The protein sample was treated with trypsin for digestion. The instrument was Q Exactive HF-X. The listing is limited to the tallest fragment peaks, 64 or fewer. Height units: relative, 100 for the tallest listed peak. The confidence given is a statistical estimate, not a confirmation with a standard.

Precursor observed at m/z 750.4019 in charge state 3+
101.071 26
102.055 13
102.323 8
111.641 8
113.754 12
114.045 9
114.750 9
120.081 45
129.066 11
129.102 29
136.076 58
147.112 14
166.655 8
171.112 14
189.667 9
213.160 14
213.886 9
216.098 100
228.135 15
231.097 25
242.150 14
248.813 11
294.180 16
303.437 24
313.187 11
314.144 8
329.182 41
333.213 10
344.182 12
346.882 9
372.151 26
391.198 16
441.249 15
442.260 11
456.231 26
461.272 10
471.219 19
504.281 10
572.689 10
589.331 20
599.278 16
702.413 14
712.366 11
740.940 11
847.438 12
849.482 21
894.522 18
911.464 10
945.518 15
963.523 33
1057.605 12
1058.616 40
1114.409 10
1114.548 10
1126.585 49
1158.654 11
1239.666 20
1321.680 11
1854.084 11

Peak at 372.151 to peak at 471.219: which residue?
Gap: 99.068 | Match: valine (V) | Residue mass: 99.068

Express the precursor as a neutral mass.
In daltons, 2248.184, from (m/z − 1.00728) × 3.

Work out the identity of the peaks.
a2+ (216.098), imm. Y (136.076), y9+ (1126.585), imm. F (120.081), y8+ (963.523), y1-H2O+ (129.102), b3+ (372.151), imm. Q (101.071), y7+ (849.482), y10+ (1239.666), y5+ (589.331), b4+ (471.219), b5+ (599.278), LYN internal (391.198), QV internal (228.135), y8-H2O+ (945.518), AV internal (171.112), y6+ (702.413), y1+ (147.112), QI internal (242.150), VL internal (213.160), imm. E (102.055), b6+ (712.366), IQA internal (313.187), y3+ (333.213), b8+ (911.464), y4+ (461.272)

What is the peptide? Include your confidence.
NEQVQIQAVLYNFLQQSVK
Chance of being right: 0.99
Other contenders: n/a

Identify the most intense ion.
That's a2+ at m/z 216.098, in other words the first 2 residues (NE), charge 1+, minus CO.

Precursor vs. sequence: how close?
The m/z should be 750.4023 in theory, so the error is -0.6 ppm.

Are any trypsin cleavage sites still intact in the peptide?
Count: 0.

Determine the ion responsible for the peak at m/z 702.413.
m/z 702.413 is due to y6+, that is, the last 6 residues (LQQSVK), charge 1+.